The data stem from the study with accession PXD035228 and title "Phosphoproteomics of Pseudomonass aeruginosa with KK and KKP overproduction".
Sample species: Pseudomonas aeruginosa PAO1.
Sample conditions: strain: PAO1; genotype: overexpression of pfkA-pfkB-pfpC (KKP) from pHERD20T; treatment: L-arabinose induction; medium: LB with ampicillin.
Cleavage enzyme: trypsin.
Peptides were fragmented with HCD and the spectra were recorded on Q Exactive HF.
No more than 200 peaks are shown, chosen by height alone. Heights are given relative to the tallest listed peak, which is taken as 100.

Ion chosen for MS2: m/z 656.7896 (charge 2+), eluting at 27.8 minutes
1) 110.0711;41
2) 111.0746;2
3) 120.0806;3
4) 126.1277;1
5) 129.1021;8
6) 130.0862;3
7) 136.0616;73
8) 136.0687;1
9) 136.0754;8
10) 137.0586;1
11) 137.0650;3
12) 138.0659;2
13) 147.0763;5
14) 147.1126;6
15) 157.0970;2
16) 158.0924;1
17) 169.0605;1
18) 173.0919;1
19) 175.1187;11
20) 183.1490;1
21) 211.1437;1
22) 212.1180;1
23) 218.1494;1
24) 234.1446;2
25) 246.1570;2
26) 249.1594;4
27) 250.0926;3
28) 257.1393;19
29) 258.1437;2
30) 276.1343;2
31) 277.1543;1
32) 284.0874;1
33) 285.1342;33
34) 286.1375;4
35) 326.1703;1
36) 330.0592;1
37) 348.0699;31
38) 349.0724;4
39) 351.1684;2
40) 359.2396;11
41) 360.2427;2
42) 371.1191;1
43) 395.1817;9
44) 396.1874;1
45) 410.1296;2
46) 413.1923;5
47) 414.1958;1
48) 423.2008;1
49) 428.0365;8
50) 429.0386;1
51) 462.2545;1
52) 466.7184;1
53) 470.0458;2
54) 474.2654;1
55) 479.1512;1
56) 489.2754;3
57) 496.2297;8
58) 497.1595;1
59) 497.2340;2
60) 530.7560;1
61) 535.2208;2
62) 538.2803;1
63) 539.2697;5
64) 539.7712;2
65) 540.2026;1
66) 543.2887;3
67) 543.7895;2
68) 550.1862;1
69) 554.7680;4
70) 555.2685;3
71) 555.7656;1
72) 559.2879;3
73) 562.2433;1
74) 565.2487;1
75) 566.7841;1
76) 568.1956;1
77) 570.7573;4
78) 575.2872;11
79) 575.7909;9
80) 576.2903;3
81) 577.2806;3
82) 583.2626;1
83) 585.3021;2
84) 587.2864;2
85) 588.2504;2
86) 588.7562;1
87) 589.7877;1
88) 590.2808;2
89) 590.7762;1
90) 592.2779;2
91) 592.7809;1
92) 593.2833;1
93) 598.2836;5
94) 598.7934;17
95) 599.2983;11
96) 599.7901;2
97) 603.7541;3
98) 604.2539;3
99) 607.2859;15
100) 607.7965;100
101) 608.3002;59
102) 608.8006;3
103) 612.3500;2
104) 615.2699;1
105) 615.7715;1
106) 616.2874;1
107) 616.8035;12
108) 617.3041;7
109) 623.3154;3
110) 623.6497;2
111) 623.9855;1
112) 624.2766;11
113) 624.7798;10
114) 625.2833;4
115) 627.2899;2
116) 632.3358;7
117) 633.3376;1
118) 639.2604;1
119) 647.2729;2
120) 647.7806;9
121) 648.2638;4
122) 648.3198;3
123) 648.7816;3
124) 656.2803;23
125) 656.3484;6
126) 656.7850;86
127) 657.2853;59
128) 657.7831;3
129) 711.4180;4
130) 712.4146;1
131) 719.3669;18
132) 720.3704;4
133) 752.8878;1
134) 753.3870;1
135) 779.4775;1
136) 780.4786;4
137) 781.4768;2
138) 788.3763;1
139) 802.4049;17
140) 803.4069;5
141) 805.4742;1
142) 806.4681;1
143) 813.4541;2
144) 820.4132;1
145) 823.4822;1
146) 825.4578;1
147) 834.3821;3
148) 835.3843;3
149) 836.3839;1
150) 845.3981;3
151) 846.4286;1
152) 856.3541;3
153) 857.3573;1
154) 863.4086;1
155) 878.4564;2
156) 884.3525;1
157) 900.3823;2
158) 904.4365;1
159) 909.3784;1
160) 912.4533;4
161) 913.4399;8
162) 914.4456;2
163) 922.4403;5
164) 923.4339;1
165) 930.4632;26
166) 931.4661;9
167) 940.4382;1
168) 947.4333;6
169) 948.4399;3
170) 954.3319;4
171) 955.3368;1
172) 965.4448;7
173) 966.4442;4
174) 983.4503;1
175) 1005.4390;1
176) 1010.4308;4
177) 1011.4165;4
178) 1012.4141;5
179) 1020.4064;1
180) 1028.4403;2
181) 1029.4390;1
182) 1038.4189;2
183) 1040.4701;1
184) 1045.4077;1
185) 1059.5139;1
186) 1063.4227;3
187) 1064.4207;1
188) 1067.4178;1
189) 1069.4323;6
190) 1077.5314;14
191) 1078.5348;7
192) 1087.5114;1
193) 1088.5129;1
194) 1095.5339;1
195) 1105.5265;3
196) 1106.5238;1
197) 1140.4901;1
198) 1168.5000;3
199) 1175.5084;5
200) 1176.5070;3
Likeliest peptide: HFQT[Phospho]SGTDLAR
Reliability: very high, 98%
Formula: C52H82N17O21P; Theoretical neutral mass: 1311.5609 Da; Error: +2.9 ppm; Share of listed intensity explained: 54%; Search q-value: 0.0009; Source protein: AMP nucleosidase (PA3615, Q9HY11); Residues: 12-22; Observed mass: 1311.565 Da
Peak labels: 110.07 imm(H); 111.07 imm(H) iso1; 120.08 imm(F); 158.09 y1-17; 175.12 y1; 246.16 y2; 257.14 a2; 258.14 a2 iso1; 276.13 int. FQ; 285.13 b2; 286.14 b2 iso1; 359.24 y3; 360.24 y3 iso1; 395.18 b3-18; 396.19 b3-18 iso1; 413.19 b3; 414.20 b3 iso1; 474.27 y4; 496.23 b4-98; 497.23 b4-98 iso1; 539.27 y10-98(2+); 539.77 y10-98(2+) iso1; 583.26 b5-98; 607.80 parent-98(2+); 608.30 parent-98(2+) iso1; 608.80 parent-98(2+) iso2; 632.34 y6; 633.34 y6 iso1; 647.78 parent-18(2+); 656.79 parent(2+); 657.29 parent(2+) iso1; 657.78 parent(2+) iso2; 719.37 y7; 720.37 y7 iso1; 802.40 y8-98; 803.41 y8-98 iso1; 856.35 b8-98; 857.36 b8-98 iso1; 900.38 y8; 930.46 y9-98; 931.47 y9-98 iso1; 954.33 b8; 955.34 b8 iso1; 1010.43 y9-18; 1011.42 y9-17; 1012.41 y9-17 iso1; 1028.44 y9; 1029.44 y9 iso1; 1040.47 b10-98; 1067.42 b9; 1077.53 y10-98; 1078.53 y10-98 iso1; 1175.51 y10; 1176.51 y10 iso1